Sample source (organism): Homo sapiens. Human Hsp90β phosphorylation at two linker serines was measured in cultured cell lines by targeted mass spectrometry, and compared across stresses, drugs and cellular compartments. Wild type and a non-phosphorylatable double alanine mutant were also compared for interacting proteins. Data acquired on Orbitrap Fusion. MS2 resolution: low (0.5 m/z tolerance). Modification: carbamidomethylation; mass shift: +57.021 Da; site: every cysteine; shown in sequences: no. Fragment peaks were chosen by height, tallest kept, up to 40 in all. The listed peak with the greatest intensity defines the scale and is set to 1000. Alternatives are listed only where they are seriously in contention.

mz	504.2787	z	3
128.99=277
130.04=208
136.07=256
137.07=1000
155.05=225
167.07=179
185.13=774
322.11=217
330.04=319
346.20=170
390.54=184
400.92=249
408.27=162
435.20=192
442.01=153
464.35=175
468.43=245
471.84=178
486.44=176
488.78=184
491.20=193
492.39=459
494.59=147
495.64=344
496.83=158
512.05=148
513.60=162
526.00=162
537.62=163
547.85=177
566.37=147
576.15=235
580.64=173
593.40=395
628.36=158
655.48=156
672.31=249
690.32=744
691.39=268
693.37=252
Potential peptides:
#1 K(+8.01)INSQNQPTGIHR(+10.01) (99%)
Modifications: a heavy SILAC label on K1 and a heavy SILAC label on R13 | Formula: C50[13C]12H105N17[15N]6O20 | Theoretical neutral mass: 1509.8131 Da | Protein match: Inositol polyphosphate 5-phosphatase OCRL (OCRL, Q01968) | Residues: 163-175 | Protein's organism: Homo sapiens
Identified fragments:
128.99=277 ?
130.04=208 ?
136.07=256 ?
137.07=1000 ?
155.05=225 ?
167.07=179 y1-H2O
185.13=774 y1
322.11=217 y2
330.04=319 ?
346.20=170 b3-H2O or y6^2
390.54=184 ?
400.92=249 ?
408.27=162 ?
435.20=192 y3
442.01=153 ?
464.35=175 ?
468.43=245 ?
471.84=178 ?
486.44=176 ?
488.78=184 ?
491.20=193 ?
492.39=459 y4
494.59=147 ?
495.64=344 ?
496.83=158 ?
512.05=148 ?
513.60=162 ?
526.00=162 ?
537.62=163 ?
547.85=177 ?
566.37=147 ?
576.15=235 ?
580.64=173 ?
593.40=395 y5
628.36=158 ?
655.48=156 ?
672.31=249 ?
690.32=744 y6
691.39=268 y6 isotope
693.37=252 b6